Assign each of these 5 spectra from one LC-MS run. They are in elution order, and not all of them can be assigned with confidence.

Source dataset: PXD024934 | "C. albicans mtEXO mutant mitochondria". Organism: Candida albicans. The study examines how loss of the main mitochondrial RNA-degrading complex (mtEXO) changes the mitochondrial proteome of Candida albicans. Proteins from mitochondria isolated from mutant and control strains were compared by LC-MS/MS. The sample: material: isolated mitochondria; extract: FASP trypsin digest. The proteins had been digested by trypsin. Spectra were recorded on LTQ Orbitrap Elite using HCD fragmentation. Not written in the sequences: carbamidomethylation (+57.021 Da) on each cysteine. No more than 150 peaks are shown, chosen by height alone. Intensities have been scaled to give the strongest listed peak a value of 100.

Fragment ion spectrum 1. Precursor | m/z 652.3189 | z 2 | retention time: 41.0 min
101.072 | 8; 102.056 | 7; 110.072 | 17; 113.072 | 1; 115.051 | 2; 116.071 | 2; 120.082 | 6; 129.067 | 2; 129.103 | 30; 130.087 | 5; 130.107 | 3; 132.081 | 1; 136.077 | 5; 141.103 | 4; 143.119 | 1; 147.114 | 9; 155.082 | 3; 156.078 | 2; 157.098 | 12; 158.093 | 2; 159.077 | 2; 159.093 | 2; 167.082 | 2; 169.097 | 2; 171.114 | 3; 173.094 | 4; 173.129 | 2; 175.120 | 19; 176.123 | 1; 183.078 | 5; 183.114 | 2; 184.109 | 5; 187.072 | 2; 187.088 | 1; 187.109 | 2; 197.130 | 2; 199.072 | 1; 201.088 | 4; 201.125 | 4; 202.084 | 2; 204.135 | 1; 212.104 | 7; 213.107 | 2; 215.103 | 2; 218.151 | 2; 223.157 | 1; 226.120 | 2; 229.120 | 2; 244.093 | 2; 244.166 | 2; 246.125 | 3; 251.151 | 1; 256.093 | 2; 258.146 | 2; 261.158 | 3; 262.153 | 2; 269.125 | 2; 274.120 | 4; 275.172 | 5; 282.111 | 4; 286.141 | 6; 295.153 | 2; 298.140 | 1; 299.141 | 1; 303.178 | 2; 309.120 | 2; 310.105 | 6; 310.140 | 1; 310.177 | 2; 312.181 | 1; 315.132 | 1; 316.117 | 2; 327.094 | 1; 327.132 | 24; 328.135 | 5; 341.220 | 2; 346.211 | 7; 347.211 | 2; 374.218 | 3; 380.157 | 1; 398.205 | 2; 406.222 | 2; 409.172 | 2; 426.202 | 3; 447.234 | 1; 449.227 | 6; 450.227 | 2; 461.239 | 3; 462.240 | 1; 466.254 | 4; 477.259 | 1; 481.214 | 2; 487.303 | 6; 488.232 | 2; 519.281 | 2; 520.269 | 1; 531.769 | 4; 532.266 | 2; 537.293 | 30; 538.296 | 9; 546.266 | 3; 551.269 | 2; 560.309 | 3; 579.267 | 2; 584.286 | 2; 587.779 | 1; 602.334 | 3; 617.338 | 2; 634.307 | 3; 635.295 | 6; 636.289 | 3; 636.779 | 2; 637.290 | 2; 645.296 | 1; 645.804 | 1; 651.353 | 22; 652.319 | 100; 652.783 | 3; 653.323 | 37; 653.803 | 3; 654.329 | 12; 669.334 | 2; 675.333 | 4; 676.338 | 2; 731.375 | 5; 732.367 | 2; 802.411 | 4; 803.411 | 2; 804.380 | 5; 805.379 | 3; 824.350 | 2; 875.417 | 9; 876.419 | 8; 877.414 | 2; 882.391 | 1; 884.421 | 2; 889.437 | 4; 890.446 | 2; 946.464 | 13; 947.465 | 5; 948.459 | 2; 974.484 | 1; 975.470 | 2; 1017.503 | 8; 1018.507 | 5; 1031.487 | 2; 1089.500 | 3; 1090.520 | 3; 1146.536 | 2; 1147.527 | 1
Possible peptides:
1) GVEAGSAEDIAQR isolated at M+1 (confidence 99%)
Source protein: Transcription factor TFIIIC subunit (CAALFM_C701650WA, A0A1D8PQW6)
Position in protein: 250-262
Order taken from the database: G1-V2
Assigned peaks: 101.072 [Q immonium], 102.056 [E immonium], 129.103 [a(2)], 130.107 [a(2) M+1], 157.098 [b(2)], 158.093 [y(1)-17], 175.120 [y(1)], 176.123 [y(1) M+1], 258.146 [a(3)], 286.141 [b(3)], 303.178 [y(2)], 316.117 [int AED], 374.218 [y(3)], 487.303 [y(4)], 602.334 [y(5)], 731.375 [y(6)], 802.411 [y(7)], 803.411 [y(7) M+1], 889.437 [y(8)], 890.446 [y(8) M+1], 946.464 [y(9)], 947.465 [y(9) M+1], 948.459 [y(9) M+2], 1017.503 [y(10)], 1018.507 [y(10) M+1], 1146.536 [y(11)]

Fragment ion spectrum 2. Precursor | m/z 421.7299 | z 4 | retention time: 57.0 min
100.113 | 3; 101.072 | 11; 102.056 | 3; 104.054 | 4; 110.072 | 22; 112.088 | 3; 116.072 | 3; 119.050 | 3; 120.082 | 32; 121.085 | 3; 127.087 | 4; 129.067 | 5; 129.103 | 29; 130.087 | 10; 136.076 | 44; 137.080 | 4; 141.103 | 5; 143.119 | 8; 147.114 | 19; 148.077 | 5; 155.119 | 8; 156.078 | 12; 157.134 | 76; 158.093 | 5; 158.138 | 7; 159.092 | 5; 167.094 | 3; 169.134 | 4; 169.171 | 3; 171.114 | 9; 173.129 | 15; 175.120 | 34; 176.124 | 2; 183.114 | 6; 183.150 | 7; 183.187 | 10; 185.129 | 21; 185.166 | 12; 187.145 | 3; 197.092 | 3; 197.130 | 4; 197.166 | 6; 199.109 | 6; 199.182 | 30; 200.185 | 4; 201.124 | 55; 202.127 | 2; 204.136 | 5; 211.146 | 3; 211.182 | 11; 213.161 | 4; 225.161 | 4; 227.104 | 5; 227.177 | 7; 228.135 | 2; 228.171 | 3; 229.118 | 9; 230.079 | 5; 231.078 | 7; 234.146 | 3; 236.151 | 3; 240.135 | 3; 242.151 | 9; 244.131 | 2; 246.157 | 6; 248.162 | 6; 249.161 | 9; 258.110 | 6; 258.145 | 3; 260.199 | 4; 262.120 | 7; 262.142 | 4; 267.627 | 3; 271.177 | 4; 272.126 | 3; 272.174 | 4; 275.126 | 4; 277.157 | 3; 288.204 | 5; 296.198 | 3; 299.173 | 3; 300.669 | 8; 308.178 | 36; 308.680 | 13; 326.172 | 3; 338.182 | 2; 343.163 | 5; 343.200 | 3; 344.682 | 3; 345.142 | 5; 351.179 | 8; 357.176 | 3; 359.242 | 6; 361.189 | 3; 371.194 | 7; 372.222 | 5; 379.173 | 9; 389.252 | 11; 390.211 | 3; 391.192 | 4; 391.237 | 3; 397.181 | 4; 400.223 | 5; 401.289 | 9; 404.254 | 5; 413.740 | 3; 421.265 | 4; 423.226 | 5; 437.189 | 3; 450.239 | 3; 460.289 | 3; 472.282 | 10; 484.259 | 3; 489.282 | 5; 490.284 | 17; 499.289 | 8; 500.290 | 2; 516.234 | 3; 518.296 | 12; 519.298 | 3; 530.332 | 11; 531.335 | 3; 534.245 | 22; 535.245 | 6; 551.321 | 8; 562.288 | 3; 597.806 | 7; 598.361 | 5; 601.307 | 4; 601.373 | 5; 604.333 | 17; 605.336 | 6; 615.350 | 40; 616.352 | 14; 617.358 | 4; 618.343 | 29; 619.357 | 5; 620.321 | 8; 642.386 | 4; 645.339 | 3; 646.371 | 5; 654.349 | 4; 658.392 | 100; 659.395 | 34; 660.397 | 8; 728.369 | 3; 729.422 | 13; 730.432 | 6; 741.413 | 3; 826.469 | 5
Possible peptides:
1) VKN[Deamidated]GVVIDNPLPSGHH (confidence 30%)
Assigned peaks: 110.072 [H immonium], 156.078 [y(1)], 211.146 [b(2)-17], 228.171 [b(2)], 267.627 [y(5)^2+], 275.126 [y(2)-18], 326.172 [b(3)-17], 343.200 [b(3)], 400.223 [b(4)], 413.740 [b(8)^2+], 437.189 [y(4)], 499.289 [b(5)], 500.290 [b(5) M+1], 516.234 [y(5)-18], 534.245 [y(5)], 535.245 [y(5) M+1], 598.361 [b(6)], 615.350 [b(12)-18^2+], 826.469 [b(8)]

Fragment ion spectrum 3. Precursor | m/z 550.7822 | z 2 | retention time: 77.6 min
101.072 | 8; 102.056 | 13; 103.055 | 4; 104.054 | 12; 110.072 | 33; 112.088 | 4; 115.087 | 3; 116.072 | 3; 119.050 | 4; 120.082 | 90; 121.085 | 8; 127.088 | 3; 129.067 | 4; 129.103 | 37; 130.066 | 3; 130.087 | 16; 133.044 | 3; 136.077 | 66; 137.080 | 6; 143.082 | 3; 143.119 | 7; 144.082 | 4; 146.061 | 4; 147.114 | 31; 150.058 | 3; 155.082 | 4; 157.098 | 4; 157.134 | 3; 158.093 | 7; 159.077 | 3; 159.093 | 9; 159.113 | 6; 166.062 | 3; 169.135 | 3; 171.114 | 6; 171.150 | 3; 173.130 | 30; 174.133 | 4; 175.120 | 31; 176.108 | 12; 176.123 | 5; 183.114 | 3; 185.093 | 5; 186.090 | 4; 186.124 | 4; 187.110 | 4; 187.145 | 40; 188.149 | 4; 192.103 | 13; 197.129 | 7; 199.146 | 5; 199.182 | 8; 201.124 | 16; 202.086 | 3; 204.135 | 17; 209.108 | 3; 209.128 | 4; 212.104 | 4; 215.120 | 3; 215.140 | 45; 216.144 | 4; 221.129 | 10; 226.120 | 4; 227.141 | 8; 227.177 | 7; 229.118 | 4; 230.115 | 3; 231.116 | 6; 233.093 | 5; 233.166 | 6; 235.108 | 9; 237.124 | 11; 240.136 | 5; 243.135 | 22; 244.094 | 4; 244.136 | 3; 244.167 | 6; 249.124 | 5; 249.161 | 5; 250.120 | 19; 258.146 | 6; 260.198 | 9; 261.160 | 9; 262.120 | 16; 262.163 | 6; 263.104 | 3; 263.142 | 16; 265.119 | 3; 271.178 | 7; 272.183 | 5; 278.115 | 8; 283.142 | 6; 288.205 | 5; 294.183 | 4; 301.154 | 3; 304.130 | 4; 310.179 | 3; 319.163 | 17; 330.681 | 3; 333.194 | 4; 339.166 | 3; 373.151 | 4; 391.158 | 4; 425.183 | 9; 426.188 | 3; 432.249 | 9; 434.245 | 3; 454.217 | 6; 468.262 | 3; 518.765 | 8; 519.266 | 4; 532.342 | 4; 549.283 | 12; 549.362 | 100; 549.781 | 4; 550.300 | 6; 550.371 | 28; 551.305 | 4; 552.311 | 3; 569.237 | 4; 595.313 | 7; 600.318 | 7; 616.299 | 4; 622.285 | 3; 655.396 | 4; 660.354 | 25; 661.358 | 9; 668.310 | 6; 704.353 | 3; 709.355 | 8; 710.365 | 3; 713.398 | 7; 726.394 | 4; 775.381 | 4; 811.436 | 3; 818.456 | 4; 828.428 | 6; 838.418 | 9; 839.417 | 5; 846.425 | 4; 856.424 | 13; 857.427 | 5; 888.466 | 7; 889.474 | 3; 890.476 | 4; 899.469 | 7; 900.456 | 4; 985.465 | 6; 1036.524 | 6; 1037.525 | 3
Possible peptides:
1) IEFNYIDGK isolated at M+2 (confidence 99%)
Source protein: Ceramide-binding protein SVF1 (SVF1, Q5ABA2)
Position in protein: 296-304
Order taken from the database: none
Assigned peaks: 102.056 [E immonium], 120.082 [F immonium], 121.085 [F immonium M+1], 129.103 [y(1)-18], 130.087 [y(1)-17], 136.077 [Y immonium], 137.080 [Y immonium M+1], 147.114 [y(1)], 186.124 [y(2)-18], 187.110 [y(2)-17], 204.135 [y(2)], 215.140 [a(2)], 216.144 [a(2) M+1], 243.135 [b(2)], 244.136 [b(2) M+1], 301.154 [y(3)-18], 319.163 [y(3)], 425.183 [int FNY], 426.188 [int FNY M+1], 432.249 [y(4)], 549.781 [p^2+], 595.313 [y(5)], 709.355 [y(6)], 710.365 [y(6) M+1], 838.418 [y(7)-18], 839.417 [y(7)-18 M+1], 856.424 [y(7)], 857.427 [y(7) M+1], 985.465 [y(8)]

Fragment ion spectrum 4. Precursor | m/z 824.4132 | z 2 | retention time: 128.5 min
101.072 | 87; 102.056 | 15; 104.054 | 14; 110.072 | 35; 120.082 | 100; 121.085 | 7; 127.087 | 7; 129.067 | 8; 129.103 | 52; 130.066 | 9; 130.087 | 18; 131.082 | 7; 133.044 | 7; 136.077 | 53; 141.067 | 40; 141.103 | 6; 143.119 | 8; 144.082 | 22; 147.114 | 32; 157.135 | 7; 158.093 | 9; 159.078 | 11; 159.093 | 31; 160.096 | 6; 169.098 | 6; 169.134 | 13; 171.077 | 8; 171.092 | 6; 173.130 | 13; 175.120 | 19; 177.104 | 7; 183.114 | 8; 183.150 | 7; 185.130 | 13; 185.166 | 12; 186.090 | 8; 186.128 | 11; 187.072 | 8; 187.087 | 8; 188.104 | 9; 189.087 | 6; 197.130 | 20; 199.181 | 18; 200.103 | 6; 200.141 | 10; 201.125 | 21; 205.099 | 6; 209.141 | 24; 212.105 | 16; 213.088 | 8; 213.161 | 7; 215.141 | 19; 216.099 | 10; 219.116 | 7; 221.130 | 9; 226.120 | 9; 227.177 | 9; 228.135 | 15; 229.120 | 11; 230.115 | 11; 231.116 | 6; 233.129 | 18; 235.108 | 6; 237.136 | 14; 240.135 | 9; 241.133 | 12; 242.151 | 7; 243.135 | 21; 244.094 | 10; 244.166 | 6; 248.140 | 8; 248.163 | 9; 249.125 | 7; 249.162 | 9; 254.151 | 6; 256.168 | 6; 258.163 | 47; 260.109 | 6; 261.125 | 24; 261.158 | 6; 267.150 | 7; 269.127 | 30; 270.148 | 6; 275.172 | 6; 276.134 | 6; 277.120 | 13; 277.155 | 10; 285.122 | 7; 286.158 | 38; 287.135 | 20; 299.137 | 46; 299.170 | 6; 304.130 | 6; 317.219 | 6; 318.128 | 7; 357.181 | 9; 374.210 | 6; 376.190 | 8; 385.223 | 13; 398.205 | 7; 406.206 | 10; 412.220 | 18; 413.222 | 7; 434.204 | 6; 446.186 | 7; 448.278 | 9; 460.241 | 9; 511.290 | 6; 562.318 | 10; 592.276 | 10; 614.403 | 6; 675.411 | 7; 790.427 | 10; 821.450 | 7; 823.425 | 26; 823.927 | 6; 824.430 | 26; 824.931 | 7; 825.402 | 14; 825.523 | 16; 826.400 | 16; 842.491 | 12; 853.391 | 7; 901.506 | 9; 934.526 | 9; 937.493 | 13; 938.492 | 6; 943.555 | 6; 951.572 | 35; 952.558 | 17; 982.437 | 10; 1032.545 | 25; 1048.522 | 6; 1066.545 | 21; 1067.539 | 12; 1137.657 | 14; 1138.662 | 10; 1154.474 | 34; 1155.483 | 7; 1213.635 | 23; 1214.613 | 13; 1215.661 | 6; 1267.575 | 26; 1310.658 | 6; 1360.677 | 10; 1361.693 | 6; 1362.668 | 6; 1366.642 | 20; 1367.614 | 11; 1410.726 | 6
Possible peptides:
1) GTQFFEFDINTVTK isolated at M+1 (confidence 99%)
Source protein: Protein-arginine omega-N methyltransferase (HMT1, Q5A943)
Position in protein: 214-227
Order taken from the database: G1-T2, T11-V12
Assigned peaks: 101.072 [Q immonium], 102.056 [E immonium], 120.082 [F immonium], 121.085 [F immonium M+1], 129.103 [y(1)-18], 130.087 [y(1)-17], 131.082 [a(2)], 141.067 [b(2)-18], 147.114 [y(1)], 159.078 [b(2)], 248.163 [y(2)], 269.127 [b(3)-18], 287.135 [b(3)], 376.190 [int FDI], 406.206 [a(4)], 434.204 [b(4)], 448.278 [y(4)], 460.241 [y(8)-18^2+], 562.318 [y(5)], 675.411 [y(6)], 790.427 [y(7)], 937.493 [y(8)], 938.492 [y(8) M+1], 1048.522 [y(9)-18], 1066.545 [y(9)], 1067.539 [y(9) M+1], 1213.635 [y(10)], 1360.677 [y(11)]

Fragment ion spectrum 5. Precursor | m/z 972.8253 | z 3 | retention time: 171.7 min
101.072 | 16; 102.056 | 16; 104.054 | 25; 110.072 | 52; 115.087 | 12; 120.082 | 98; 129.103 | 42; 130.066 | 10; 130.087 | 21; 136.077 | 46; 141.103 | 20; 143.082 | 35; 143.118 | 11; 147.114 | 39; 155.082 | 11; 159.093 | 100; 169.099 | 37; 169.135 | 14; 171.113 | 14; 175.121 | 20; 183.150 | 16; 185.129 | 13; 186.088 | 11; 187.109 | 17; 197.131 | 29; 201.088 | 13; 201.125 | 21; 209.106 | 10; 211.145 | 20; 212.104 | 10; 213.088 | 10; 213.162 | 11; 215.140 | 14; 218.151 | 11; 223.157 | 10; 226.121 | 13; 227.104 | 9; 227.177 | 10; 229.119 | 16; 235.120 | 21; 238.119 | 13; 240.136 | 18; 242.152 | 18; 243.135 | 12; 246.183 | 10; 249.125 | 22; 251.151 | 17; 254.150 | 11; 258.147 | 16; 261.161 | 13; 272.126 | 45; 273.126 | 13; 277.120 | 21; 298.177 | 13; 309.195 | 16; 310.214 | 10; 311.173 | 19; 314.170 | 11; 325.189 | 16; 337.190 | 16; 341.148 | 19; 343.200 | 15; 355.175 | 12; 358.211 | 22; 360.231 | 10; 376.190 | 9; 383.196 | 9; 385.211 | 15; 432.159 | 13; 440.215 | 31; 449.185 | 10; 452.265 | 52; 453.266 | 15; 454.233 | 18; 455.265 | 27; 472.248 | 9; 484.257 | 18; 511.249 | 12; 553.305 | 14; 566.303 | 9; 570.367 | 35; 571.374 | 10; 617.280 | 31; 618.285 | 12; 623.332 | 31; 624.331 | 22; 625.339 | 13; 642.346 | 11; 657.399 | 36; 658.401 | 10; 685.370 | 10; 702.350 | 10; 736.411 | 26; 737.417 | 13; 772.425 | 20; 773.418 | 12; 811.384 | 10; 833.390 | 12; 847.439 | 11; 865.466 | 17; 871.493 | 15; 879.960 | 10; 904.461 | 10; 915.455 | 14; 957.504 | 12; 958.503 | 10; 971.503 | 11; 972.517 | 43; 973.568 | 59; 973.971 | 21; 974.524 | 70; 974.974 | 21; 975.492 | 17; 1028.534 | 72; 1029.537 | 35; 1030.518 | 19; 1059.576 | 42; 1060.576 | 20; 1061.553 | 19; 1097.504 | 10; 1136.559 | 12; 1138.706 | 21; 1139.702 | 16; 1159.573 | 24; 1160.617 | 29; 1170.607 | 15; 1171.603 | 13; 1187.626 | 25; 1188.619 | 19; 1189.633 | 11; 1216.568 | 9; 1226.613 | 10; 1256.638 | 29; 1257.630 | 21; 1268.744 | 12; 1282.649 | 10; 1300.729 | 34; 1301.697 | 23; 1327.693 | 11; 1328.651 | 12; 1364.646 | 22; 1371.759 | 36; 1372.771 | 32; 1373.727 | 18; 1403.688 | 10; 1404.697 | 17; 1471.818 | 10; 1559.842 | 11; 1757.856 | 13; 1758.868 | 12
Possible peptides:
1) IPVTINN[Deamidated]GFAMPAWFDIYELGNPHAK (confidence 70%)
2) IPVTIN[Deamidated]NGFAMPAWFDIYELGNPHAK (confidence 15%)
Localization is not certain.
Source protein: Acyl-protein thioesterase 1 (CAALFM_C502400WA, Q5AGD1)
Position in protein: 59-84
Assigned peaks (best match): 102.056 [E immonium], 104.054 [M immonium], 110.072 [H immonium], 120.082 [F immonium], 129.103 [y(1)-18], 130.087 [y(1)-17], 136.077 [Y immonium], 147.114 [y(1)], 159.093 [W immonium], 183.150 [a(2)], 201.125 [y(2)-17], 211.145 [b(2)], 218.151 [y(2)], 298.177 [int PVT], 310.214 [b(3)], 355.175 [int PAW], 376.190 [int FDI], 449.185 [int WFD], 452.265 [y(4)], 453.266 [y(4) M+1], 566.303 [y(5)], 623.332 [y(6)], 624.331 [y(6) M+1], 625.339 [y(6) M+2], 702.350 [y(12)^2+], 736.411 [y(7)], 737.417 [y(7) M+1], 847.439 [y(8)-18], 865.466 [y(8)], 957.504 [b(9)], 958.503 [b(9) M+1], 1028.534 [b(10)], 1029.537 [b(10) M+1], 1159.573 [b(11)], 1256.638 [b(12)], 1257.630 [b(12) M+1], 1327.693 [b(13)], 1403.688 [y(12)], 1757.856 [y(15)], 1758.868 [y(15) M+1]